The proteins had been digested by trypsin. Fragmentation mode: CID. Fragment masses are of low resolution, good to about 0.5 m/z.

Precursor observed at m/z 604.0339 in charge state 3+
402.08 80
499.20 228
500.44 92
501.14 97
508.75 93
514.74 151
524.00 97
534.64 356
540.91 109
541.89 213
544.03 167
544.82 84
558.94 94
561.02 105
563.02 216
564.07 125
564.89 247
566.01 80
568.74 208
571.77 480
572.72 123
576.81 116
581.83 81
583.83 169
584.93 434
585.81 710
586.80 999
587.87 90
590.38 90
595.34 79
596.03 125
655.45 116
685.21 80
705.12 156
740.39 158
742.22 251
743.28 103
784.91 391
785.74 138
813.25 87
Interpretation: IQPVFVVDVAGAIVAALK
Confidence: firm, 99%
PTMs: none
Molecular formula: C86H144N20O22
Theoretical neutral mass: 1809.0764 Da
Bonds covered: 8 of 17
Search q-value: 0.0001
Precursor neutral mass: 1809.080 Da
Peak identities: 402.08 y4; 499.20 b9^2; 501.14 y5; 534.64 b10^2; 584.93 b5; 655.45 b13^2; 685.21 y7; 740.39 b15^2; 742.22 y8; 743.28 y8 13C; 784.91 y16^2; 813.25 y9